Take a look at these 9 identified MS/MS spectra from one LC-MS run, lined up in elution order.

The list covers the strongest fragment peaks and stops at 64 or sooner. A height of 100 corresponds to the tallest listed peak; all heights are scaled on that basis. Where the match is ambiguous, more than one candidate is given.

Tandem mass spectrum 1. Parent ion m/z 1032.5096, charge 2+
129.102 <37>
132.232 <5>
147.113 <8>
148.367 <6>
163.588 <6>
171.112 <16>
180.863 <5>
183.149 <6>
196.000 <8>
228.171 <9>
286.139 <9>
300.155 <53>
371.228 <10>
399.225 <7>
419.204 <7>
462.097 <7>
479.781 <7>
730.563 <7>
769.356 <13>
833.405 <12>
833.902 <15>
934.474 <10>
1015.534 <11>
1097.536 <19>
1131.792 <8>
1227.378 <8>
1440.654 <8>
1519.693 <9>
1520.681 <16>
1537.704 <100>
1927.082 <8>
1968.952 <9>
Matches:
1. LGEVKPGNGDYGTSTYHIR (strong, 90%)
Stretches of unproven order: L1-G2, G7-D10, G12-R19
Assigned peaks: 1537.704 = y14, 300.155 = b3, 1097.536 = y9, 171.112 = b2, 1520.681 = y14-17, 833.902 = y15(2+) isotope, 769.356 = y14(2+), 833.405 = y15(2+), 934.474 = y8, 371.228 = a4, 286.139 = internal-GEV, 1519.693 = y14-18, 228.171 = internal-VK, 1440.654 = y13, 399.225 = b4

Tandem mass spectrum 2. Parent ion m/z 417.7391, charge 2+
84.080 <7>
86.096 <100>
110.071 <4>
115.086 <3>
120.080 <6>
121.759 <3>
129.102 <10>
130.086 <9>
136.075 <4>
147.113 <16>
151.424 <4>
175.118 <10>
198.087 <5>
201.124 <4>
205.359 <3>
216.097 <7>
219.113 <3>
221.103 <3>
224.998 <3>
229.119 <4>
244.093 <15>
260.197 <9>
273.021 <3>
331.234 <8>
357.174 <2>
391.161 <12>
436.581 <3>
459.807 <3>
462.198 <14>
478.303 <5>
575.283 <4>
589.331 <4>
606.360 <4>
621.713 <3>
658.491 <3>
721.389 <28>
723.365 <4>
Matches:
1. IDQFAIK (very strong, 99%)
Stretches of unproven order: none
Assigned peaks: 86.096 = immonium L/I, 721.389 = y6, 147.113 = y1, 244.093 = internal-DQ, 462.198 = internal-DQFA, 391.161 = internal-DQF, 129.102 = y1-18, 130.086 = y1-17, 260.197 = y2, 331.234 = y3, 216.097 = internal-DQ-28, 84.080 = immonium K-17, 120.080 = immonium F, 478.303 = y4, 606.360 = y5, 589.331 = y5-17, 575.283 = b5, 229.119 = b2, 201.124 = a2, 219.113 = internal-FA, 357.174 = b3

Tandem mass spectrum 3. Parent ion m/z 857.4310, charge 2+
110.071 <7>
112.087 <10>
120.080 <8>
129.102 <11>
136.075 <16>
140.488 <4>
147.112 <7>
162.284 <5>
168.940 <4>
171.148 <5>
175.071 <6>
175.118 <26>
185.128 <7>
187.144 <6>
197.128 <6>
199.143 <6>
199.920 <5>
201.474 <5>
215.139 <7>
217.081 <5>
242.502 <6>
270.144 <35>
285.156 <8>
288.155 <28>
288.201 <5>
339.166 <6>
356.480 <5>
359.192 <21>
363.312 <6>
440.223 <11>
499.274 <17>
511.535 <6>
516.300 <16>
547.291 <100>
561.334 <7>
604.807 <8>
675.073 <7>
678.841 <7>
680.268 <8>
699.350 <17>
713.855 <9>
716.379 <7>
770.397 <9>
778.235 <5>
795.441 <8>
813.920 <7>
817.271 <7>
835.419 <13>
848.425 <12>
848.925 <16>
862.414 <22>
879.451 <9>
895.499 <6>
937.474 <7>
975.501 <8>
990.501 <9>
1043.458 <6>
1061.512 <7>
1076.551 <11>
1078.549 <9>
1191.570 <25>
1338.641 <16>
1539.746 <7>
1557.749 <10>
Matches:
1. SSLAFDTLYAEGQRR (very strong, 99%)
Stretches of unproven order: T7-L8, A10-E11, G12-R14
Assigned peaks: 547.291 = y9(2+), 270.144 = b3-18, 288.155 = b3, 175.118 = y1, 1191.570 = y10-17, 862.414 = y7-17, 359.192 = b4, 499.274 = y4-17, 699.350 = y6-17, 1338.641 = y11-17, 848.925 = precursor-17(2+), 516.300 = y4, 136.075 = immonium Y, 835.419 = b8, 848.425 = precursor-18(2+), 1076.551 = y9-17, 440.223 = y7(2+), 112.087 = immonium R-17, 879.451 = y7, 713.855 = y12(2+), 770.397 = y13(2+), 975.501 = y8-17, 120.080 = immonium F, 604.807 = y10(2+), 215.139 = internal-TL, 716.379 = y6, 1539.746 = b14, 813.920 = y14(2+), 185.128 = internal-LA, 175.071 = b2, 187.144 = internal-TL-28, 197.128 = internal-TL-18, 217.081 = internal-DT

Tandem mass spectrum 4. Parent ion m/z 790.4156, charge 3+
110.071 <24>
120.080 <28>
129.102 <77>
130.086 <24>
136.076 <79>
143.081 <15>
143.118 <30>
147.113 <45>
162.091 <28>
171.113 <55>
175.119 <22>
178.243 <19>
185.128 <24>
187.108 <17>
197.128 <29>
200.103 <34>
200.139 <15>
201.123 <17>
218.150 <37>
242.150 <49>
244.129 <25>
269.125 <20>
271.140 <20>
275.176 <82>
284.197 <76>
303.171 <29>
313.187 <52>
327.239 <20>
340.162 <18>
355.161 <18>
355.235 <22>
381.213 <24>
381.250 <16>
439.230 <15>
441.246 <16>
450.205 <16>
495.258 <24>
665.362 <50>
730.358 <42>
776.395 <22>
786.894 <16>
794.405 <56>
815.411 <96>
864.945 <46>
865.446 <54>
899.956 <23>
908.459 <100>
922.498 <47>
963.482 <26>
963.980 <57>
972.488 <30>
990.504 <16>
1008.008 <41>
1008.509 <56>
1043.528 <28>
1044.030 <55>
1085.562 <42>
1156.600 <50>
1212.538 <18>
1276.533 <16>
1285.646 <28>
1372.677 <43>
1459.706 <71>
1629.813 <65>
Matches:
1. LGIAAQSVGLSSEAYKEGLNYAK (very strong, 99%)
Stretches of unproven order: L1-G2, G18-L19
Assigned peaks: 908.459 = y17(2+), 815.411 = y15(2+), 136.076 = immonium Y, 129.102 = y1-18, 284.197 = b3, 1459.706 = y13, 1629.813 = y15, 963.980 = y18-17(2+), 794.405 = y7, 1008.509 = y19(2+) isotope, 1044.030 = y20(2+) isotope, 171.113 = b2, 865.446 = y16(2+) isotope, 313.187 = internal-GIAA, 665.362 = y6, 1156.600 = y10, 242.150 = internal-GIA, 922.498 = y8, 864.945 = y16(2+), 147.113 = y1, 1372.677 = y12, 1085.562 = y9, 730.358 = y13(2+), 1008.008 = y19(2+), 218.150 = y2, 200.103 = internal-AQ, 143.118 = a2, 972.488 = y18(2+), 1043.528 = y20(2+), 1285.646 = y11, 963.482 = y18-18(2+), 244.129 = internal-SVG, 495.258 = y4, 381.213 = y3, 130.086 = y1-17, 185.128 = internal-IA, 355.235 = b4, 776.395 = y7-18, 271.140 = internal-AAQ, 327.239 = a4, 201.123 = y2-17, 187.108 = internal-SV, 786.894 = y14(2+), 143.081 = internal-AA, 200.139 = y2-18

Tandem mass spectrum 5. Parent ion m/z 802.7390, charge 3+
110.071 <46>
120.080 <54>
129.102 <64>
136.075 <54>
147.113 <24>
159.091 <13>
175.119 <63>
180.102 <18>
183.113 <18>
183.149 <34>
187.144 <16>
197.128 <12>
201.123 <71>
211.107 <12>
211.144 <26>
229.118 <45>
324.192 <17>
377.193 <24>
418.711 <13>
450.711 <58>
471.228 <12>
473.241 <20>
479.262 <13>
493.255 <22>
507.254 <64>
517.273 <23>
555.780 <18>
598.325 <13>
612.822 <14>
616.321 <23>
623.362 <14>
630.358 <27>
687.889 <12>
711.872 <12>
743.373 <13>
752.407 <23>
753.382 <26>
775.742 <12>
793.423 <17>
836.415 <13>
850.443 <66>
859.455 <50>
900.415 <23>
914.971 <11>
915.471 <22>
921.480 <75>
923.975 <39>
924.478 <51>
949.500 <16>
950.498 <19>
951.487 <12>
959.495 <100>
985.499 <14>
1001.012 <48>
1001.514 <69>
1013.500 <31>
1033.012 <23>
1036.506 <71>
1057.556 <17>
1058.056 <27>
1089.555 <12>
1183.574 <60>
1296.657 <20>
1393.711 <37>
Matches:
1. DLLHHHM(+15.99)LPLFDAGYINIDR (very strong, 99%)
Stretches of unproven order: D1-L2, N17-D19
Assigned peaks: 921.480 = y8, 201.123 = a2, 1036.506 = y9, 1001.514 = y17-64(2+) isotope, 850.443 = y7, 507.254 = b8(2+), 175.119 = y1, 1183.574 = y10, 450.711 = b7(2+), 136.075 = immonium Y, 120.080 = immonium F, 1001.012 = y17-64(2+), 110.071 = immonium H, 229.118 = b2, 1393.711 = y12, 183.149 = internal-LP-28, 1013.500 = b8, 630.358 = y5, 1058.056 = y18-64(2+) isotope, 211.144 = internal-LP, 753.382 = b6, 377.193 = b6(2+), 900.415 = b7, 517.273 = y4, 616.321 = b5, 1033.012 = y17(2+), 1296.657 = y11, 473.241 = internal-PLFD, 555.780 = b9(2+), 324.192 = b3-18, 1057.556 = y18-64(2+), 793.423 = y6, 949.500 = b8-64, 985.499 = a8, 836.415 = b7-64, 479.262 = b4, 743.373 = b12(2+), 211.107 = b2-18, 1089.555 = y18(2+)

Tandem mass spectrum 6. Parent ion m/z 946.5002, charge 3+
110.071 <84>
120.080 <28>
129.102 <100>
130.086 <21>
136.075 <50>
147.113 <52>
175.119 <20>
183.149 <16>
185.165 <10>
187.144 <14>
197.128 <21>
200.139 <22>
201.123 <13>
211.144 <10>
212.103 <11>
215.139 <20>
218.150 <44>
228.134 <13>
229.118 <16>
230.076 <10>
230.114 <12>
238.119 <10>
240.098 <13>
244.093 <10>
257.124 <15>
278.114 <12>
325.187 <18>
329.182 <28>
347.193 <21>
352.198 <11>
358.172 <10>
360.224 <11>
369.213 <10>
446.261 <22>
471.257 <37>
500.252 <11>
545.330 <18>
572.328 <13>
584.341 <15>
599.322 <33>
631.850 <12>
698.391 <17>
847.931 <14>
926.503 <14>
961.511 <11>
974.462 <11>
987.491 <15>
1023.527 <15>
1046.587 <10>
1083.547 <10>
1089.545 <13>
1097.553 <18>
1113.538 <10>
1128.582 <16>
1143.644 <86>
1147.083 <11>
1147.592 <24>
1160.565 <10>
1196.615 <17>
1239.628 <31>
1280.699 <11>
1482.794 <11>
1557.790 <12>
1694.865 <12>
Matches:
1. LTQQIKDC(+57.02)IQDTLHPLGTMVVVEAK (very strong, 99%)
Stretches of unproven order: L1-T2, K6-C8, I9-L13, L16-M19
Assigned peaks: 129.102 = y1-18, 1143.644 = y11, 110.071 = immonium H, 147.113 = y1, 218.150 = y2, 471.257 = b4, 599.322 = internal-PLGTMV, 329.182 = y3-18, 1147.592 = b20(2+) isotope, 446.261 = y4, 200.139 = y2-18, 130.086 = y1-17, 197.128 = b2-18, 347.193 = y3, 215.139 = b2, 545.330 = y5, 1097.553 = b19(2+), 325.187 = b3-18, 1196.615 = b21(2+), 183.149 = internal-PL-28, 229.118 = internal-VE, 257.124 = internal-QQ, 1023.527 = b18-17(2+), 584.341 = b5, 987.491 = b8, 187.144 = a2, 847.931 = b14(2+), 201.123 = y2-17, 572.328 = y11(2+), 1694.865 = b14, 230.114 = internal-TQ, 1557.790 = b13, 631.850 = y12-18(2+), 1280.699 = y12, 212.103 = internal-TQ-18, 352.198 = internal-TLH, 1147.083 = b20(2+), 500.252 = internal-PLGTM, 244.093 = internal-QD, 358.172 = internal-TQQ, 1083.547 = b9-17, 211.144 = internal-PL, 369.213 = internal-PLGT, 1046.587 = y10

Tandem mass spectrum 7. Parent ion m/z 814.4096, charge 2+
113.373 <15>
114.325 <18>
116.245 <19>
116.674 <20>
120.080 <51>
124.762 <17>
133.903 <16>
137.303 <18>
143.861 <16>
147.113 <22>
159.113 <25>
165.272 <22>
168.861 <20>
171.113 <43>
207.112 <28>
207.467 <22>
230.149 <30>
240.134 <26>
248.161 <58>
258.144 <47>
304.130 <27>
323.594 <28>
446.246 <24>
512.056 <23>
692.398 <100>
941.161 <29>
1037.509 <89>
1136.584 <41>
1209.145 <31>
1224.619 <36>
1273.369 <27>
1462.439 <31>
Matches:
1. GLSFSVGC(+57.02)QPSFLTK (very strong, 99%)
Stretches of unproven order: G1-L2, F4-S5, G7-Q9, P10-L13
Assigned peaks: 692.398 = y6, 1037.509 = y9, 248.161 = y2, 120.080 = immonium F, 258.144 = b3, 171.113 = b2, 1136.584 = y10, 230.149 = a3, 240.134 = b3-18, 147.113 = y1

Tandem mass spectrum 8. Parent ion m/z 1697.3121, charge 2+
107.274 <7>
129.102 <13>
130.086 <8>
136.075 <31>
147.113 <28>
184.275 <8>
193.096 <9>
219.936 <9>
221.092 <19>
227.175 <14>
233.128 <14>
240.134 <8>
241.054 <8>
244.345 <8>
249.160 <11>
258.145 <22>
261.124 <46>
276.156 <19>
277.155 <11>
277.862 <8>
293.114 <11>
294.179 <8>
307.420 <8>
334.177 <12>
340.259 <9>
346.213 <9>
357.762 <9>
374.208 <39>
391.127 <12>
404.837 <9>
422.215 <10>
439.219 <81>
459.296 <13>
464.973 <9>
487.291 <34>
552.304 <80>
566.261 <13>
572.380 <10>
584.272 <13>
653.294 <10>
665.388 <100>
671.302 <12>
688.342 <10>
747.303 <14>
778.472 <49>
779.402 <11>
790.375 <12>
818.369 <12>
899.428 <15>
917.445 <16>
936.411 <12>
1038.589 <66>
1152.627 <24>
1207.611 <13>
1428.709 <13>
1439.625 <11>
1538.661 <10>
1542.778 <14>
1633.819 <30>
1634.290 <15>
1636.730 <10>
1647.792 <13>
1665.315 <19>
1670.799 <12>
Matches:
1. GYLSSYFVTDTDKM(+15.99)EVLM(+15.99)ENPYILIYEK (strong, 95%)
Stretches of unproven order: G1-Y2, S4-Y6, T9-L17, M18-E19, P21-Y22
Assigned peaks: 665.388 = y5, 439.219 = y3, 552.304 = y4, 1038.589 = y8, 778.472 = y6, 261.124 = internal-PY, 374.208 = internal-PYI, 487.291 = internal-PYIL, 136.075 = immonium Y, 147.113 = y1, 1152.627 = y9, 258.145 = y2-18, 221.092 = b2, 276.156 = y2, 1665.315 = precursor-64(2+), 917.445 = b8, 899.428 = b8-18, 227.175 = internal-IL, 233.128 = internal-PY-28, 129.102 = y1-18, 1428.709 = y11, 818.369 = b7, 790.375 = a7, 671.302 = b6, 334.177 = b3, 391.127 = internal-M(+15.99)EN, 249.160 = internal-YL-28, 293.114 = internal-YE, 277.155 = internal-YL, 653.294 = b6-18, 193.096 = a2, 340.259 = internal-ILI, 130.086 = y1-17

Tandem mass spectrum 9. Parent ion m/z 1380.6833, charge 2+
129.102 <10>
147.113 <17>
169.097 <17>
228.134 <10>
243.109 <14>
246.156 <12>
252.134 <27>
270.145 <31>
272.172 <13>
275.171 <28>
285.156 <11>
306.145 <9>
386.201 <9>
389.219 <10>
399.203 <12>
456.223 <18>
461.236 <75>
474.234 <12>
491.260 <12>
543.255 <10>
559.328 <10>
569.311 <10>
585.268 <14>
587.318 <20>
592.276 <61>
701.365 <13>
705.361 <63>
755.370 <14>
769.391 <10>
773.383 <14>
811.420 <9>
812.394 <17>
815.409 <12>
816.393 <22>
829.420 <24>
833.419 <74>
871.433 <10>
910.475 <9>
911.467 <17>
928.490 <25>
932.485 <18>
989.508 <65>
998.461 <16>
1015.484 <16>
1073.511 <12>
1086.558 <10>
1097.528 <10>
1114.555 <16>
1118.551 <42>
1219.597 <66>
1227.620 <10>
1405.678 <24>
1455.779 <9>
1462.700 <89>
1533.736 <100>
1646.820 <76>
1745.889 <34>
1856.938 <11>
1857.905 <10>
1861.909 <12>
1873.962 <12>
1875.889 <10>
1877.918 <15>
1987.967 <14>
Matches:
1. GEPATFGLNQVIAGWTEGVQLMGEGAK (very strong, 99%)
Stretches of unproven order: G1-L8, G23-E24, G25-A26
Assigned peaks: 1533.736 = y15, 1462.700 = y14, 1646.820 = y16, 461.236 = y5, 833.419 = y8, 1219.597 = y12, 989.508 = y10, 705.361 = y7, 592.276 = y6, 1118.551 = y11, 1745.889 = y17, 270.145 = internal-PAT, 275.171 = y3, 252.134 = internal-PAT-18, 1405.678 = y13, 816.393 = y8-17, 587.318 = internal-PATFGL, 932.485 = y9, 169.097 = internal-PA, 147.113 = y1, 1114.555 = b11, 998.461 = b10-17, 1015.484 = b10, 243.109 = internal-NQ, 755.370 = b8-18, 585.268 = b6-18, 773.383 = b8, 815.409 = y8-18, 1873.962 = y18, 474.234 = internal-PATFG, 285.156 = internal-GLN, 129.102 = y1-18, 1086.558 = a11, 228.134 = internal-LN, 1097.528 = b11-17, 306.145 = internal-TFG, 386.201 = y4-18

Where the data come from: The sample was prepared from Prevotella intermedia ATCC 25611 = DSM 20706. Recorded for this sample: strain: ATCC 25611; medium: brain-heart infusion and tryptic soy broth with hemin, vitamin K and cysteine; time: 24 h growth. Proteolysis was carried out with trypsin. Spectra were acquired on Orbitrap Fusion Lumos.